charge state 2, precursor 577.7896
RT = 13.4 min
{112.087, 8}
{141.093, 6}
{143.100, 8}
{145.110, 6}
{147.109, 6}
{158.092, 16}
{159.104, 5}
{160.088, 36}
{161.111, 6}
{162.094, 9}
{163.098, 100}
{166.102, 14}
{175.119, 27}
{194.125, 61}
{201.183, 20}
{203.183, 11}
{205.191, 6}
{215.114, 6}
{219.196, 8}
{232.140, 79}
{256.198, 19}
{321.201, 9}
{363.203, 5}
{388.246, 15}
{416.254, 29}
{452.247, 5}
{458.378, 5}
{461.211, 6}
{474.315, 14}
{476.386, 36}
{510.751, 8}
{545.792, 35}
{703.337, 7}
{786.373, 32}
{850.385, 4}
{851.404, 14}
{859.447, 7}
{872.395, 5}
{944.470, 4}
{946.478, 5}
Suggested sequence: (+304.21)-M(+15.99)LENDGR
ID confidence: 98%
PTMs: an iTRAQ 8-plex tag on the N-terminus and oxidation on M1; Calculated mass: 1153.5704 Da; Precursor error: -5.0 ppm; Share of listed intensity explained: 28%; Cleavages seen: 4 of 6; Source protein: UDP-glucuronate decarboxylase (rfbB, B0JWF6); Residues: 178-184; Precursor neutral mass: 1153.565 Da
Fragment annotation:
232.140,y2
545.792,p-CH4SO++
175.119,y1
158.092,y1-NH3
112.087,immonium R-NH3
703.337,y6
859.447,b5-CH4SO
461.211,y4
215.114,y2-NH3
452.247,b1

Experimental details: The specimen is from Microcystis aeruginosa. Sample details: strain: FACHB-905; material: cells; medium: BG-11 with varied phosphorus; time: 7 days; mixed conditions: phosphorus 5.4 mg/L (2 replicates), 0.054 mg/L (3 replicates), 0 mg/L (3 replicates); fraction: SCX fraction 7. Proteins were digested with trypsin. The instrument in this experiment was Q Exactive HF; ions were fragmented by HCD.